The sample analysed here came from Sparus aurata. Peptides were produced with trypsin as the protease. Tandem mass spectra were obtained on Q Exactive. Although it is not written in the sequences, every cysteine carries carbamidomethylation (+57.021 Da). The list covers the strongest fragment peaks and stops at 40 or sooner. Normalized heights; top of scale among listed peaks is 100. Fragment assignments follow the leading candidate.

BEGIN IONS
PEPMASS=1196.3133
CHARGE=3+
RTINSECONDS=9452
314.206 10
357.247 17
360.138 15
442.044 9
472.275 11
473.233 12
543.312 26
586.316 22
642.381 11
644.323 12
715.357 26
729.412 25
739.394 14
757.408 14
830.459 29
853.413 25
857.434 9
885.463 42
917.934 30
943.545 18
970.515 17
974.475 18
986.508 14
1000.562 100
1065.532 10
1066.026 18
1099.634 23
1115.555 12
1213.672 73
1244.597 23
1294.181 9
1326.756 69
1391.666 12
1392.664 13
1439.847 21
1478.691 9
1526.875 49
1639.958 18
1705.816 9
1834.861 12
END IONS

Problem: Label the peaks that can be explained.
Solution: y3 +IPK = 357.25, y4 +D = 472.28, y5 +A = 543.31, y6 +V = 642.38, y7 +S = 729.41, y8 +T = 830.46, y9 +L = 943.55, y10 +G = 1000.56, y11 +V = 1099.63, y12 +N = 1213.67, y13 +I = 1326.76, y14 +L = 1439.85, y15 +S = 1526.88, y16 +L = 1639.96, b5 = 473.23, b6 +I = 586.32, b7 +E = 715.36, b9 +GI = 885.46, b10 +T = 986.51, b11 +E = 1115.56, b12 +E = 1244.60, b13 +F = 1391.67, b14 +S = 1478.69, b16 +NL = 1705.82, b16²⁺ = 853.41, b17 +E = 1834.86, b17²⁺ = 917.93, b18²⁺ +L = 974.48, b24²⁺ = 1294.18, b20-H2O²⁺ = 1065.53, b20-NH3²⁺ = 1066.03, int(LLS) = 314.21, int(TEE) = 360.14, b13 M+1 = 1392.66

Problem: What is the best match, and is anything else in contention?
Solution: TGEGKIEGITEEFSNLELLSLINVGLTSVADIPK
Reliability: very high

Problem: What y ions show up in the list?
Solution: y3, y4, y5, y6, y7, y8, y9, y10, y11, y12, y13, y14, y15 and y16.

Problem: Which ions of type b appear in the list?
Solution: b5, b6, b7, b9, b10, b11, b12, b13, b14, b16, b17, b18 and b24.

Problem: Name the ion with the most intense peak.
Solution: mz=1000.562; ion=y10; description=the last 10 residues (GLTSVADIPK), charge 1+

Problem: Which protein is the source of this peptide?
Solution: Acidic leucine-rich nuclear phosphoprotein 32 family member (LOC115590221, A0A671UQS4), residues 29 to 62.